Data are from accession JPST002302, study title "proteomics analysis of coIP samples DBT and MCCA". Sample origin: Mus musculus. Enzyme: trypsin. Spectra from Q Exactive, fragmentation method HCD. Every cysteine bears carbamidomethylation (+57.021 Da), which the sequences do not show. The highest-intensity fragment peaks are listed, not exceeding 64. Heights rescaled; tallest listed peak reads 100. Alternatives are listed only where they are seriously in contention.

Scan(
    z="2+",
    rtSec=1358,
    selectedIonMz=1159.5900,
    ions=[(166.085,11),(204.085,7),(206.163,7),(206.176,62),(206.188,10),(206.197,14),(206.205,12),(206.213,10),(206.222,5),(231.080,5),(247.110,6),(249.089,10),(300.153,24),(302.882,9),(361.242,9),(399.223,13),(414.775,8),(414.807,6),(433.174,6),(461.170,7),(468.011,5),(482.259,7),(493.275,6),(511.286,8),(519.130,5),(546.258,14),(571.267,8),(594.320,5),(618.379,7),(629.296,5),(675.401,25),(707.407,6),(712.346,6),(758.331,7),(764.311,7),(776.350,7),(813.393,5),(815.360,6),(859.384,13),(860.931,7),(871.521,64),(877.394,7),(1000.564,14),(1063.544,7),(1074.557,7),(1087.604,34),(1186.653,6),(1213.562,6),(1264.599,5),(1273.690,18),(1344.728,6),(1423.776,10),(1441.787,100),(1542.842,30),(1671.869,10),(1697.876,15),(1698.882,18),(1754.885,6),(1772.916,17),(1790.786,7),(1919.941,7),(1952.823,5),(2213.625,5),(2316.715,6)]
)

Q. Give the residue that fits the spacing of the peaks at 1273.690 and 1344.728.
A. Spacing 71.038 -> alanine (A), residue mass 71.037.

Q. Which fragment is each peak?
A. 361.242 = y(3), 618.379 = y(6), 675.401 = y(7), 871.521 = y(9), 1000.564 = y(10), 1087.604 = y(11), 1186.653 = y(12), 1273.690 = y(13), 1344.728 = y(14), 1441.787 = y(15), 1542.842 = y(16), 1671.869 = y(17), 1772.916 = y(18), 1919.941 = y(19), 300.153 = b(3), 399.223 = b(4), 546.258 = b(5), 776.350 = b(7), 877.394 = b(8), 1423.776 = y(15)-18, 1754.885 = y(18)-18, 482.259 = b(5)-64, 629.296 = b(6)-18, 712.346 = b(7)-64, 758.331 = b(7)-18, 813.393 = b(8)-64, 859.384 = b(8)-18, 1213.562 = b(12)-18, 231.080 = internal-M[Oxidation]T-18, 247.110 = internal-VM[Oxidation], 249.089 = internal-M[Oxidation]T, 511.286 = internal-PVGGTV, 571.267 = internal-PASVSE

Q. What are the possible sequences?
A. ADIVM[Oxidation]TQ[Deamidated]TPASVSEPVGGTVTIK
Assignment confidence: 99%

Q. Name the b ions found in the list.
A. b3, b4, b5, b7 and b8.

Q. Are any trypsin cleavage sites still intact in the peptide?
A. Zero.

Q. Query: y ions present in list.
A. y3, y6, y7, y9, y10, y11, y12, y13, y14, y15, y16, y17, y18 and y19.

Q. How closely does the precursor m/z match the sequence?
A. The calculated m/z is 1159.5934, so the error is -3.0 ppm.